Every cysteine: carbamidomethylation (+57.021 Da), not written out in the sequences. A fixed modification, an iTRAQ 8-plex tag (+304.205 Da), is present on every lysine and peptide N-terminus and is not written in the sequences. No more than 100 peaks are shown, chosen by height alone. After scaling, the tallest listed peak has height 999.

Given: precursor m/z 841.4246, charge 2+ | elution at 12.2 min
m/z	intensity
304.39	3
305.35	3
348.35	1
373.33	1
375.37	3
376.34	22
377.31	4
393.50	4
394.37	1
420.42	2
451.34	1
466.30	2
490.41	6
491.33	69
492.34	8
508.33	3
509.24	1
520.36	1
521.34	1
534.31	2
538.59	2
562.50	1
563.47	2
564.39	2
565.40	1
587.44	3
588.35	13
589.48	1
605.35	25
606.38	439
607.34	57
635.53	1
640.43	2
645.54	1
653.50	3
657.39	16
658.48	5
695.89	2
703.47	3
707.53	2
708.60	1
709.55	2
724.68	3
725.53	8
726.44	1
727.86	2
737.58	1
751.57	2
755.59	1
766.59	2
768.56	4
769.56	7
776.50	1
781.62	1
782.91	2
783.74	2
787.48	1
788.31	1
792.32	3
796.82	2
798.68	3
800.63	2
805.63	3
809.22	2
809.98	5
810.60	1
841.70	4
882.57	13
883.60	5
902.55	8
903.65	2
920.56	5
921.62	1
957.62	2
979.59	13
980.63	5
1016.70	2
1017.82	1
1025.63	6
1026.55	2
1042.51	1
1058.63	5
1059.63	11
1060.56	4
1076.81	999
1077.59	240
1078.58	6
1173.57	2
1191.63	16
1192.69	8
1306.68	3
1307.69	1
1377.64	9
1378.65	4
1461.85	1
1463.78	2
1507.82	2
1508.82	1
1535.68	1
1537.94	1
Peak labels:
* 1076.81 = y9+
* 606.38 = b3+
* 491.33 = b2+
* 607.34 = b3+ isotope
* 376.34 = b1+
* 492.34 = b2+ isotope
* 377.31 = b1+ isotope
Proposed peptides:
  ADDPPPQPQQER | very high, 99%
Theoretical neutral mass: 1680.8374 Da; Cleavages seen: 3 of 11; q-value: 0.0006; Protein: HECT and RLD domain containing E3 ubiquitin protein ligase family member 1 (Herc1, A0A0G2JTT6); Position in protein: 1414-1425; Measured neutral mass: 1680.835 Da

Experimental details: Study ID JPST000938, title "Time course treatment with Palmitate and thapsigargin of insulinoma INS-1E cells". Sample: Rattus rattus. The sample: material: INS-1E insulinoma cells; strain: INS-1E. The protease here was trypsin. Spectra from LTQ Orbitrap Velos, fragmentation method CID. Fragment masses are of low resolution, good to about 0.5 m/z.